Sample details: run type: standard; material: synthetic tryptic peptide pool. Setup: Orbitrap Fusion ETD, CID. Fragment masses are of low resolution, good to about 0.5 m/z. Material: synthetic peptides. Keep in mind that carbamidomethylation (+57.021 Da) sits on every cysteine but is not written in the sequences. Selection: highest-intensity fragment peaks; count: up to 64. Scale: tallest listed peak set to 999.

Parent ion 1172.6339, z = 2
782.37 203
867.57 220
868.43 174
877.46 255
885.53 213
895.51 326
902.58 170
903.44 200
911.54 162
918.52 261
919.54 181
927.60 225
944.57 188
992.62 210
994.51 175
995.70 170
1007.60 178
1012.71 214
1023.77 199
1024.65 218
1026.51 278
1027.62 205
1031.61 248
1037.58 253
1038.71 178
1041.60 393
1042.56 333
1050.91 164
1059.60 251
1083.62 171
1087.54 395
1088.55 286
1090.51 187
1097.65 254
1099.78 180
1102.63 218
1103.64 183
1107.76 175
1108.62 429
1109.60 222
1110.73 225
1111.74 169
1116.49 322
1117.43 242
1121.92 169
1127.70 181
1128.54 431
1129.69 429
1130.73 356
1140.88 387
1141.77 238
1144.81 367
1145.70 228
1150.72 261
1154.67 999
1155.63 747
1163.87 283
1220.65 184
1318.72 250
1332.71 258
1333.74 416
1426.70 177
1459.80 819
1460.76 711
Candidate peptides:
1. LLDVNDNTPEMAITTLFLPVK | probable
Formula: C106H174N24O33S
Calculated mass: 2343.2396 Da
Bonds covered: 7 of 20
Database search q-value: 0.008
Observed mass: 2343.253 Da
Residues whose order the peaks leave open: D3-N5, D6-T8, P9-M11, T14-K21
Fragment annotation:
y13	1459.80
y13 isotope	1460.76
y16²⁺	895.51
y20²⁺	1116.49
p-H2O²⁺	1163.87
y8	918.52
y19²⁺	1059.60
y9	1031.61
b8-H2O	867.57
y10	1102.63
b8	885.53
y10 isotope	1103.64
y8 isotope	919.54
b13	1426.70